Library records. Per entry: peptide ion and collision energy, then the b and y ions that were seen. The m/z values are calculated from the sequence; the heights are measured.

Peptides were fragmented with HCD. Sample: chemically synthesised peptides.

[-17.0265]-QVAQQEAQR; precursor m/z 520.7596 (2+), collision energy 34
631.3158	100 "y5",
503.2572	67 "y4",
374.2146	51 "y3",
175.1190	29 "y1",
282.1448	24 "b3",
303.1775	22 "y2",
759.3744	16 "y6",
410.2034	11 "b4",
830.4115	8 "y7",
538.2620	7 "b5",
211.1077	6 "b2",
667.3046	5 "b6",
380.1908	4 "y6^2",
316.1616	2 "y5^2",
415.7094	2 "y7^2"

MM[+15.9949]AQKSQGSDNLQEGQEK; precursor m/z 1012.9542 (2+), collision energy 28
1419.6346	100 "y13",
1204.5441	60 "y11",
461.2354	51 "y4",
873.9163	48 "y16^2",
478.1789	42 "b4",
279.0832	37 "b2",
590.2780	36 "y5",
945.4636	32 "y8",
350.1203	28 "b3",
718.3366	21 "y6",
821.3644	21 "b7",
693.3058	19 "b6",
774.3685	19 "y14^2",
947.4340	19 "y17^2",
276.1554	17 "y2",
1332.6027	17 "y12",
831.4207	16 "y7",
838.3977	15 "y15^2",
1147.5226	12 "y10",
1435.6304	12 "b13"

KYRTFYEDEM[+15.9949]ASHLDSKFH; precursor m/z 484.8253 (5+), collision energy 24
259.6397	100 "y4^2",
521.2593	57 "y9^2",
634.9491	55 "b15^3",
552.2615	47 "b8^2",
616.7828	32 "b9^2",
485.7407	25 "y8^2",
594.7770	21 "y10^2",
478.2102	18 "y12^3",
156.0768	17 "y1",
303.1452	10 "y2",
442.2247	9 "y7^2",
494.7480	9 "b7^2",
396.8537	8 "y10^3",
439.8679	6 "y11^3",
430.2267	5 "b6^2",
460.5361	5 "b10^3",
633.2991	4 "y5",
690.3005	4 "b10^2",
431.2401	3 "y3",
518.2722	3 "y4",
716.8117	3 "y12^2",
746.3832	3 "y6",
348.6950	2 "b5^2",
373.6952	2 "y6^2",
411.5243	2 "b9^3",
658.2842	2 "y16^3",
659.2982	1 "y11^2"

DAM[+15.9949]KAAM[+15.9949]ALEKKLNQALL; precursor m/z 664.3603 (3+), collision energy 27
245.1860	100 "y2",
411.6779	83 "b8^2",
873.9475	83 "b16^2",
822.3484	67 "b8",
132.1019	50 "y1",
376.1593	50 "b7^2",
829.4871	50 "y15^2",
187.0713	33 "b2",
334.1067	33 "b3",
468.2199	33 "b9^2",
717.3782	33 "b13^2",
765.4396	33 "y14^2",
774.3997	33 "b14^2",
533.2388	17 "b5",
604.2759	17 "b6",
838.4290	17 "b15^2",
930.4895	17 "b17^2"

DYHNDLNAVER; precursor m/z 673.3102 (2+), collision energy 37
930.4639	100 "y8",
701.3940	58 "y6",
175.1190	47 "y1",
816.4210	42 "y7",
534.2651	38 "y9^2",
416.1565	36 "b3",
588.3100	23 "y5",
474.2671	13 "y4",
1067.5228	11 "y9",
304.1616	10 "y2",
403.2299	8 "y3",
645.2263	7 "b5",
530.1994	6 "b4",
615.7968	3 "y10^2",
758.3104	2 "b6",
872.3533	2 "b7",
943.3904	2 "b8"

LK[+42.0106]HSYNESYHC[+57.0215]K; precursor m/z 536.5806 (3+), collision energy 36
307.1435	100 "y2",
444.2024	78 "y3",
694.2977	55 "y5",
421.2558	38 "b3",
662.7724	36 "y10^2",
607.2657	34 "y4",
284.1969	29 "b2",
823.3403	26 "y6",
1187.4786	25 "y9",
508.2878	23 "b4",
937.3832	22 "y7",
393.2007	19 "b6^2",
671.3511	19 "b5",
147.1128	17 "y1",
785.3940	16 "b6",
1100.4465	15 "y8",
222.6048	12 "y3^2",
304.1365	5 "y4^2",
747.8251	4 "y11^2",
914.4366	4 "b7"

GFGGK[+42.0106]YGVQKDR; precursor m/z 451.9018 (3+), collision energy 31
575.3042	100 "y10^2",
702.3893	68 "y6",
865.4526	58 "y7",
546.2994	28 "y4",
175.1190	21 "y1",
433.2299	21 "y7^2",
518.2827	20 "y8^2",
546.7935	18 "y9^2",
205.0972	16 "b2",
418.2408	14 "y3",
645.3679	10 "y5",
290.1459	8 "y2",
351.6983	5 "y6^2",
262.1186	2 "b3",
323.1876	2 "y5^2"

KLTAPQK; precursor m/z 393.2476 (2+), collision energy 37
372.2242	100 "y3",
147.1128	29 "y1",
414.2711	16 "b4",
443.2613	14 "y4",
657.3930	13 "y6",
544.3090	12 "y5",
275.1714	9 "y2",
242.1863	4 "b2",
511.3239	3 "b5"

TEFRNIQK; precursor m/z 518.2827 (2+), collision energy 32
761.3940	100 "b6",
889.4526	100 "b7",
231.0975	74 "b2",
805.4679	69 "y6",
147.1128	66 "y1",
648.3100	61 "b5",
403.2376	47 "y6^2",
275.1714	24 "y2",
381.2007	17 "b6^2",
534.2671	14 "b4"